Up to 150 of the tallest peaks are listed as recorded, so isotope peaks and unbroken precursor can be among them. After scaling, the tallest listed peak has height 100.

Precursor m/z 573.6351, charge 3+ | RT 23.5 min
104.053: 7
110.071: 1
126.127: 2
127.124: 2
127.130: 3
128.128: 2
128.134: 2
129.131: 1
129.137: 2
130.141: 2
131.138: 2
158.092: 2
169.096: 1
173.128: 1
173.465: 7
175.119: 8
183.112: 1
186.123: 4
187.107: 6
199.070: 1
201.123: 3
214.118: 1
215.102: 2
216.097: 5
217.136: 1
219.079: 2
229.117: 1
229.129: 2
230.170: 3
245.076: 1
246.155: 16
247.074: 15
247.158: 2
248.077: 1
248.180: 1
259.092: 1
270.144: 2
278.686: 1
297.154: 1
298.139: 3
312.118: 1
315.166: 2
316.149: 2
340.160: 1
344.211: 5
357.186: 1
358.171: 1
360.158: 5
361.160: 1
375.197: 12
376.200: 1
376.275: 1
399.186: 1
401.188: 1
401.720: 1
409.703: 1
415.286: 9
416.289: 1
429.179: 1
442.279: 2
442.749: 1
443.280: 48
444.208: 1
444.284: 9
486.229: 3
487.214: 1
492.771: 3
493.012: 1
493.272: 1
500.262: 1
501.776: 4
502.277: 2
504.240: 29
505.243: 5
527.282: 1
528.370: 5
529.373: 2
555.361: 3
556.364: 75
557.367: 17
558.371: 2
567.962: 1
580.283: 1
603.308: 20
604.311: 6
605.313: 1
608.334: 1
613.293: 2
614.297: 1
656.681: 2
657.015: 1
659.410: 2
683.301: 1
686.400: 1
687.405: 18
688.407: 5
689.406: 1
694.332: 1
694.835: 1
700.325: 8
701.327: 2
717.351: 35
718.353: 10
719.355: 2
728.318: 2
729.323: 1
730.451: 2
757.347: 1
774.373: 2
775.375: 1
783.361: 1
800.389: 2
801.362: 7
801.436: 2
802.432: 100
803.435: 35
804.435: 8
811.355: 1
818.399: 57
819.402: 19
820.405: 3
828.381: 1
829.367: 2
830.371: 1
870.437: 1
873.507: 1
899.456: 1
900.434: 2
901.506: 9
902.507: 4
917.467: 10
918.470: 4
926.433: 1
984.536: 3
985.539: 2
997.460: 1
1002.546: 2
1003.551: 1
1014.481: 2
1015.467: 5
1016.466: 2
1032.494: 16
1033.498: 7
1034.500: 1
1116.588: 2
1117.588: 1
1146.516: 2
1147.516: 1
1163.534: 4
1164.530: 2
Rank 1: [+229.1629]-GGVIMDVTNVEEAR, 99%
PTMs: a TMT 6/10/11-plex tag on the N-terminus | Monoisotopic mass: 1717.8872 Da | Protein: pyridoxal 5'-phosphate synthase (glutamine hydrolyzing) (CTHT_0037170, G0S7V9) | Protein positions: 29-42 | Measured neutral mass: 1717.883 Da | Stretches of unproven order: G1-G2
Ions assigned: 802.432 -> b_6, 556.364 -> b_4, 818.399 -> y_7, 443.280 -> b_3, 717.351 -> y_6, 803.435 -> b_6 isotope, 504.240 -> y_4, 603.308 -> y_5, 819.402 -> y_7 isotope, 687.405 -> b_5, 557.367 -> b_4 isotope, 1032.494 -> y_9, 246.155 -> y_2, 247.074 -> int. MD, 375.197 -> y_3, 718.353 -> y_6 isotope, 917.467 -> y_8, 415.286 -> a_3, 901.506 -> b_7, 444.284 -> b_3 isotope, 175.119 -> y_1, 804.435 -> b_6 2nd isotope, 700.325 -> y_6-17, 104.053 -> imm M, 1033.498 -> y_9 isotope, 187.107 -> int. DV-28, 604.311 -> y_5 isotope, 528.370 -> a_4, 1015.467 -> y_9-17, 505.243 -> y_4 isotope, 688.407 -> b_5 isotope, 216.097 -> int. TN, 360.158 -> int. IMD, 344.211 -> b_2, 902.507 -> b_7 isotope, 918.470 -> y_8 isotope, 1163.534 -> y_10, 186.123 -> int. NV-28, 820.405 -> y_7 2nd isotope, 984.536 -> b_8-18, 230.170 -> intact tag, 201.123 -> int. VT, 486.229 -> y_4-18, 298.139 -> int. DVT-18, 127.130 -> reporter ion, 900.434 -> y_8-17, 1002.546 -> b_8, 229.129 -> y_2-17, 1016.466 -> y_9-17 isotope, 215.102 -> int. DV, 126.127 -> reporter ion, 1116.588 -> b_9, 129.137 -> reporter ion, 130.141 -> reporter ion, 315.166 -> int. VTN, 1164.530 -> y_10 isotope, 127.124 -> reporter ion, 128.128 -> reporter ion, 659.410 -> a_5, 1146.516 -> y_10-17, 316.149 -> int. DVT, 985.539 -> b_8-18 isotope, 558.371 -> b_4 2nd isotope, 701.327 -> y_6-17 isotope, 219.079 -> int. MD-28, 158.092 -> y_1-17, 800.389 -> y_7-18, 1014.481 -> y_9-18, 131.138 -> reporter ion, 529.373 -> a_4 isotope, 719.355 -> y_6 2nd isotope, 128.134 -> reporter ion, 247.158 -> y_2 isotope, 214.118 -> int. NV, 183.112 -> int. VT-18, 416.289 -> a_3 isotope, 129.131 -> reporter ion, 873.507 -> a_7, 1117.588 -> b_9 isotope, 229.117 -> int. VE, 376.200 -> y_3 isotope, 487.214 -> y_4-17, 361.160 -> int. IMD isotope, 605.313 -> y_5 2nd isotope, 1003.551 -> b_8 isotope, 567.962 -> precursor-17(3+), 444.208 -> int. TNVE, 899.456 -> y_8-18, 248.077 -> int. MD isotope, 357.186 -> y_3-18, 173.128 -> int. VT-28, 1034.500 -> y_9 2nd isotope, 689.406 -> b_5 2nd isotope, 401.188 -> y_7-17(2+), 259.092 -> int. EE, 297.154 -> int. VTN-18, 358.171 -> y_3-17, 1147.516 -> y_10-17 isotope, 409.703 -> y_7(2+)

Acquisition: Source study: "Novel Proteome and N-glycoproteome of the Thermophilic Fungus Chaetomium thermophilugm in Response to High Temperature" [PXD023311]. The biological source of the sample is Thermochaetoides thermophila. Sample details: strain: CGMCC 3.17990; material: mycelium; medium: CCM medium; time: 3 days growth; temperature: 30, 50 and 55 °C mixed in one TMT set; fraction: 8. Enzyme: trypsin. These are HCD spectra acquired on Q Exactive Plus.